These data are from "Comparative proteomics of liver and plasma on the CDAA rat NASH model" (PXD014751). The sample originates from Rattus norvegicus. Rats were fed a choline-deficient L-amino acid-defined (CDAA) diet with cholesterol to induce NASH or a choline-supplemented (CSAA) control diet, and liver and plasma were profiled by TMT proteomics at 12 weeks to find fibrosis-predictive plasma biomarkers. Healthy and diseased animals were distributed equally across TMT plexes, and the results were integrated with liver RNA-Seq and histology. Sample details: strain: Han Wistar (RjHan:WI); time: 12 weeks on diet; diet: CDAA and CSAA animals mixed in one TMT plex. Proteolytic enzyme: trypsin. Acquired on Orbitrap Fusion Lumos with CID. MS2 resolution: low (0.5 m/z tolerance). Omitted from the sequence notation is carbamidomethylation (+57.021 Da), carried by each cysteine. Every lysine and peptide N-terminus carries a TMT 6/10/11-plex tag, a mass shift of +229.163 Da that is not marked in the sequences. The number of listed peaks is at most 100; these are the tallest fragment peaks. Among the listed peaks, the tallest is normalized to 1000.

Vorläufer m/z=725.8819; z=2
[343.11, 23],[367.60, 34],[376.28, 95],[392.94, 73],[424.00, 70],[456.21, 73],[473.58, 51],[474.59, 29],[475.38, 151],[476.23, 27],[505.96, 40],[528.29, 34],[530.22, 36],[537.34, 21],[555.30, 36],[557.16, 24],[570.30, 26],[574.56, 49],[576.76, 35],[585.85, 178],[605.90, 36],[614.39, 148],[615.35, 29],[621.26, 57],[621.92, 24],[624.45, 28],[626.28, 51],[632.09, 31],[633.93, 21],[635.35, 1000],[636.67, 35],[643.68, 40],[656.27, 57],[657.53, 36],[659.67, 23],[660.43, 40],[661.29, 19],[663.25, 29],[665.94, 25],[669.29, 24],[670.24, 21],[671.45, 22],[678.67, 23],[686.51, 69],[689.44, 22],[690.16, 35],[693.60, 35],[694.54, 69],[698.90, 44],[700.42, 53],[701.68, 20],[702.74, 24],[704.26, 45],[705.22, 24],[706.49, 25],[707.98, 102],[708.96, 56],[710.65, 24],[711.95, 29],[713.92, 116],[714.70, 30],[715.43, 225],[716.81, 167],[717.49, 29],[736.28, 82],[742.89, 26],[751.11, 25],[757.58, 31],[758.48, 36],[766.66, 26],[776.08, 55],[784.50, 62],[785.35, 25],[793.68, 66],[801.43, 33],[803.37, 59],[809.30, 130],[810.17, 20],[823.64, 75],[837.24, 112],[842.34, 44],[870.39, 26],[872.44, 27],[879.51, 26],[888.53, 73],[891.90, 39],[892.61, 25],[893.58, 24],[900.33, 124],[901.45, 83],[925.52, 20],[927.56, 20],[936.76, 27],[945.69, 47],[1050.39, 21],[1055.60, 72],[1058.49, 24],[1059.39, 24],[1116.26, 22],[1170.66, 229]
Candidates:
* LGTITPDGADVY 0.99
PTMs: only the fixed ones | Precursor mass error: -4.2 ppm | Intensity explained: 19% | Cleavage: one end was not made by the enzyme | Order taken from the database: L1-I4, P6-D7, G8-A9, V11-Y12
Explained peaks:
m/z 614.39: b4
m/z 615.35: b4+i
m/z 621.26: y6-H2O
m/z 715.43: b5
m/z 716.81: p-H2O²⁺
m/z 736.28: y7
m/z 837.24: y8
m/z 927.56: b7
m/z 1055.60: b9
m/z 1170.66: b10